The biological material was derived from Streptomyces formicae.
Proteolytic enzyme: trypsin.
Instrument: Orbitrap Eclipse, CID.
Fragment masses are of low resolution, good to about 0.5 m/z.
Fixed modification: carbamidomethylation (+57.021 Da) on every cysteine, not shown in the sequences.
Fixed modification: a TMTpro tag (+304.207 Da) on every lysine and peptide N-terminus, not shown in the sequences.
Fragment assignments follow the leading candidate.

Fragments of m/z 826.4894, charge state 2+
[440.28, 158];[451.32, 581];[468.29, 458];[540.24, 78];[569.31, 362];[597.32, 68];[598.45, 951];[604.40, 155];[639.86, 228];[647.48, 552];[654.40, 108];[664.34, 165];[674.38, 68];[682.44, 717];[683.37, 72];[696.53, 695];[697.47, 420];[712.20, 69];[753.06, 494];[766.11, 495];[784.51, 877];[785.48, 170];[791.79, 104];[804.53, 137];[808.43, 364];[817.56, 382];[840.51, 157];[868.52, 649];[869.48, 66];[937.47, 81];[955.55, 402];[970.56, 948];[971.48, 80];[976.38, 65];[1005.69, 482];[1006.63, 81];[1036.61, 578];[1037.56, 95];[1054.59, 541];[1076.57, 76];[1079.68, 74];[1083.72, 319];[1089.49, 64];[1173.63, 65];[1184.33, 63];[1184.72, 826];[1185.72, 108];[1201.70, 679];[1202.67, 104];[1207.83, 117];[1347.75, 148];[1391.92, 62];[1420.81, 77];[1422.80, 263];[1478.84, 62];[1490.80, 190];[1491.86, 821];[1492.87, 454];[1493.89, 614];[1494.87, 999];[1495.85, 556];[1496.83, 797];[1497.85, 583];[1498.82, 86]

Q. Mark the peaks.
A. 451.32 [y1], 598.45 [y2], 784.51 [y4], 970.56 [y5], 1083.72 [y6], 1184.72 [y7], 468.29 [b1], 569.31 [b2], 682.44 [b3], 868.52 [b4], 955.55 [b5], 1054.59 [b6], 1201.70 [b7], 664.34 [b3-H2O], 937.47 [b5-H2O], 1036.61 [b6-H2O], 440.28 [a1], 654.40 [a3], 840.51 [a4], 1173.63 [a7], 817.56 [p-H2O(2+)], 683.37 [b3 iso1], 785.48 [y4 iso1], 869.48 [b4 iso1], 971.48 [y5 iso1], 1037.56 [b6-H2O iso1], 1185.72 [y7 iso1], 1202.67 [b7 iso1]

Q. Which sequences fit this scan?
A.
* YTLWSVFK: 99%